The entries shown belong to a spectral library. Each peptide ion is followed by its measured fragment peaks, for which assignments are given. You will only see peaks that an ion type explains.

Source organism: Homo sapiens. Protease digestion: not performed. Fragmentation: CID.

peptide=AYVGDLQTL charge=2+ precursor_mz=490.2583
207.11 : 33 [a2]
233.15 : 23 [y2]
235.11 : 37 [b2]
334.17 : 63 [b3]
361.21 : 51 [y3]
474.29 : 75 [y4]
506.22 : 96 [b5]
619.31 : 46 [b6]
628.33 : 53 [y6-H2O]
646.34 : 12 [y6]
727.40 : 100 [y7-H2O]
745.41 : 9 [y7]
747.37 : 54 [b7]
848.42 : 38 [b8]
Confidence: very strong